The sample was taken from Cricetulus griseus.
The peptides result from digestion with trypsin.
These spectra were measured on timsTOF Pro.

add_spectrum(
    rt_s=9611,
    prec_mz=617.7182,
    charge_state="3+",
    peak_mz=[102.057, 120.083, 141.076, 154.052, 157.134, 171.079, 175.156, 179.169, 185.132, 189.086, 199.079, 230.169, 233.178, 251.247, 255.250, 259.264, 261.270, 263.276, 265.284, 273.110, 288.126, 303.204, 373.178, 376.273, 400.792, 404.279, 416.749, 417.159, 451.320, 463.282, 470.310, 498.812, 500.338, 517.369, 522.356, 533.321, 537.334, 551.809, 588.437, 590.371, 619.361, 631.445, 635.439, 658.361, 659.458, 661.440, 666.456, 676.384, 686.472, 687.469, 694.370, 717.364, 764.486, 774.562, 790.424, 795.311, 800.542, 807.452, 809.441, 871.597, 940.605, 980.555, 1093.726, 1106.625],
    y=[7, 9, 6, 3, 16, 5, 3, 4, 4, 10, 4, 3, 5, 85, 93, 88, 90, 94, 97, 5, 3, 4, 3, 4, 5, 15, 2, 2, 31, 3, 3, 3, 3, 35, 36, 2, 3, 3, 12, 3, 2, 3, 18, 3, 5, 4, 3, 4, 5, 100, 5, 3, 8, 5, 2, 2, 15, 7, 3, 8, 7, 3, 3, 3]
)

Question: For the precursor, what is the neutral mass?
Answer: Neutral mass: 1850.133 Da; formula: (m/z − 1.00728) × 3.

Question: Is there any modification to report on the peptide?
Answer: Yes, as follows: a TMTpro tag on the N-terminus and a TMTpro tag on K12.

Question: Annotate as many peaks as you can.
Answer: [(451.32, "y1 +K[TMTpro]"), (522.36, "y2 +A"), (635.44, "y3 +L"), (764.49, "y4 +E"), (980.56, "y6 +SE"), (404.28, "b1 +[TMTpro]-V"), (517.37, "b2 +L"), (687.47, "b4 +VA"), (800.54, "b5 +L"), (871.60, "b6 +A"), (940.61, "b7-H2O"), (588.44, "a3"), (417.16, "int. ASEE")]

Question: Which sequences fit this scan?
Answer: [TMTpro]-VLVALASEELAK[TMTpro] (prob. 99%)